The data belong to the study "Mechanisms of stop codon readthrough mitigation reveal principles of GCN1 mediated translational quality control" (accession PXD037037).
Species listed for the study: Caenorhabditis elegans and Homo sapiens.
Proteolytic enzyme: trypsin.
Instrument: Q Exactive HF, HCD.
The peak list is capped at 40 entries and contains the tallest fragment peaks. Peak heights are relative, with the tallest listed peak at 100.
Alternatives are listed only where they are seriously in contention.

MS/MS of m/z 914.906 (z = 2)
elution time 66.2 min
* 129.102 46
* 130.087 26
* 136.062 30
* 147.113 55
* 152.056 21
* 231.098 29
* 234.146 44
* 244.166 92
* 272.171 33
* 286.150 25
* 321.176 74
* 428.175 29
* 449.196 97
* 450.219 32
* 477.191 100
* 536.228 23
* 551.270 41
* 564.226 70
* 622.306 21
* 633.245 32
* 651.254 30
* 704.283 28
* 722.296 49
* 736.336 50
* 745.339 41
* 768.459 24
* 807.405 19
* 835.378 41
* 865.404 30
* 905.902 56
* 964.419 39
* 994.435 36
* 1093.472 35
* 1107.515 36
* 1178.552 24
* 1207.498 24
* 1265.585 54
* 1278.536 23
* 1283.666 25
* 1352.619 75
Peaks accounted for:
| m/z | ion |
|---|---|
| 147.113 | y1 |
| 234.146 | y2 |
| 321.176 | y3 |
| 450.219 | y4 |
| 551.270 | y5 |
| 622.306 | y6 |
| 736.336 | y7 |
| 865.404 | y8 |
| 994.435 | y9 |
| 1107.515 | y10 |
| 1178.552 | y11 |
| 1265.585 | y12 |
| 1352.619 | y13 |
| 745.339 | y14²⁺ |
| 477.191 | b4 |
| 564.226 | b5 |
| 651.254 | b6 |
| 722.296 | b7 |
| 835.378 | b8 |
| 964.419 | b9 |
| 1093.472 | b10 |
| 1207.498 | b11 |
| 1278.536 | b12 |
| 129.102 | y1-H2O |
| 130.087 | y1-NH3 |
| 633.245 | b6-H2O |
| 704.283 | b7-H2O |
| 449.196 | a4 |
| 536.228 | a5 |
| 905.902 | precursor-H2O²⁺ |
| 231.098 | TE internal |
Suggested sequence: C[+39.9949]PVHSSALEENATESSK - 0.70; alternatively none of these - 0.30
Precursor neutral mass: 1827.797 Da